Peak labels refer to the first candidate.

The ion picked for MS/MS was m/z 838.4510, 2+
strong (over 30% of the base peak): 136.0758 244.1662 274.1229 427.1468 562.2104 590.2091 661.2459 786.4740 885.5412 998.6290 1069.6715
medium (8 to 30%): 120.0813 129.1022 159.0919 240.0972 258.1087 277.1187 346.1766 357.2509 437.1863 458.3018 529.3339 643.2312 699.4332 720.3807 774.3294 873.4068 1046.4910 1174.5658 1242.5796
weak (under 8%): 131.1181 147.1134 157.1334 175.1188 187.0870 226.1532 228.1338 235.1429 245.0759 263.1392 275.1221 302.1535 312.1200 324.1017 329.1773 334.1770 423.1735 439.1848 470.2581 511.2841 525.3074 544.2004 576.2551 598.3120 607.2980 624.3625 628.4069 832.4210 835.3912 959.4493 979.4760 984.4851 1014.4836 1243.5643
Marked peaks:
y1+ 147.1134
y2+ 244.1662
y3+ 357.2509
y4+ 458.3018
y5+ 529.3339
y6+ 628.4069
y7+ 699.4332
y8+ 786.4740
y9+ 885.5412
y10+ 998.6290
y11+ 1069.6715
y1-H2O+ 129.1022
b3-NH3+ 312.1200
b4-NH3+ 427.1468
b5-NH3+ 590.2091
b6-NH3+ 661.2459
b7-NH3+ 774.3294
b8-NH3+ 873.4068
b9-H2O+ 959.4493
internal-ED 245.0759
immonium Y 136.0758
Candidate: QAEDYALVSAVATLPK [99%]
Theoretical neutral mass: 1674.8829 Da; Precursor error: +2.7 ppm; Explained intensity: 60%; Cleavages seen: 11 of 15; From protein: Methionine--tRNA ligase, mitochondrial (MARS2, Q96GW9); Taxon: Homo sapiens

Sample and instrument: The sample under study is from Homo sapiens. Sample details: run type: fraction series; strain: Hep3B; material: cells; health: hepatocellular carcinoma; method: Q Exactive, data-dependent LC-MS/MS; fraction: fraction 7. Peptides were fragmented with HCD.